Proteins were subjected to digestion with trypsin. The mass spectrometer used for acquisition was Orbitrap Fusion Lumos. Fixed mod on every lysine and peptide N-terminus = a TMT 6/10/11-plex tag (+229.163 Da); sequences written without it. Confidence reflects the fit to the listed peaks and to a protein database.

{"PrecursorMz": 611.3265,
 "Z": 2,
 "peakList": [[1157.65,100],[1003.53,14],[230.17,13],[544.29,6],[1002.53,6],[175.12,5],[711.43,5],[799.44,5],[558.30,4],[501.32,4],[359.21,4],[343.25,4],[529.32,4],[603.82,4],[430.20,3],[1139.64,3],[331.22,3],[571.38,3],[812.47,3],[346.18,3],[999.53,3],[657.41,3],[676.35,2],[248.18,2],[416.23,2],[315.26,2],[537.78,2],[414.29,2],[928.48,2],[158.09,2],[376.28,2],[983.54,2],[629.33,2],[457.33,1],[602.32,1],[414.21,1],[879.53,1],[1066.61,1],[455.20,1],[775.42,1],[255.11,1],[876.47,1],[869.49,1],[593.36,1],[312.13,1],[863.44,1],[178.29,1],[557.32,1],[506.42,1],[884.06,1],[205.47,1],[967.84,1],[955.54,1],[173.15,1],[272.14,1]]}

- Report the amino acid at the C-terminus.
  The residue is arginine (R).

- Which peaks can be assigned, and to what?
  y1 175.12
y3 346.18
y8 863.44
b1 359.21
b2 416.23
b3 529.32
b4 676.35
b5 775.42
b6 876.47
y1-NH3 158.09
y2-NH3 272.14
y4-NH3 430.20
y6-CH4SO 629.33
y8-CH4SO 799.44
b5-CH4SO 711.43
b6-CH4SO 812.47
b7-CH4SO 869.49
b8-CH4SO 983.54
a1 331.22
a3 501.32
p-H2O++ 602.32
whole tag 230.17

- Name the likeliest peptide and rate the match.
  EGLM(ox)VTGNR (confidence 99%)

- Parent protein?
  GB1/RHD3-type G domain-containing protein (A0A8C0NVD4), residues 411 to 419; the same sequence is also encoded elsewhere (other genes: 2).

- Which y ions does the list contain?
  y1, y3 and y8.

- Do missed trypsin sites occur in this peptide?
  Missed cleavages: none.